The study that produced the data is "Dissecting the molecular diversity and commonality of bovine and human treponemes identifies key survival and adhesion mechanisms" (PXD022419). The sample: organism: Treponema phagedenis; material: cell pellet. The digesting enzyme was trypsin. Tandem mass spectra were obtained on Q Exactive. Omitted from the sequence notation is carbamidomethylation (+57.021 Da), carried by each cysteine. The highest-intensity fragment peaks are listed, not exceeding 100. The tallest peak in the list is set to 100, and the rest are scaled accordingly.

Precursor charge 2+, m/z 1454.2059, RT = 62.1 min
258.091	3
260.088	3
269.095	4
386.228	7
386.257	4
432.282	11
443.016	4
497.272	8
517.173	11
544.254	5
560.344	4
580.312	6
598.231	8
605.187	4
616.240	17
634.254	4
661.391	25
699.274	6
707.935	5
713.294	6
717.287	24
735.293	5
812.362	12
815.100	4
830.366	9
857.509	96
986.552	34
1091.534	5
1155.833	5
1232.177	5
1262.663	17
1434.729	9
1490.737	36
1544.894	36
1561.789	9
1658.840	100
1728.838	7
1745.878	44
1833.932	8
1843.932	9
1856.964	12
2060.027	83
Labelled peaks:
mz,ion
432.282,y4
560.344,y5
661.391,y6
857.509,y8
986.552,y9
1262.663,y11
1490.737,y14
1561.789,y15
1658.840,y16
1745.878,y17
2060.027,y21
260.088,b3
634.254,b7
735.293,b8
1728.838,y17-NH3
517.173,b6-H2O
616.240,b7-H2O
717.287,b8-H2O
830.366,b9-H2O
497.272,int. PVTQA
544.254,int. PAGGNF
Ranked matches:
1. DGSMGSVTIGGTVSPAGGNFEEPVTQATLK	highly likely, 90%
Mods: none
Formula: C123H199N33O46S
Explained intensity: 77%
Neutral mass: 2906.397 Da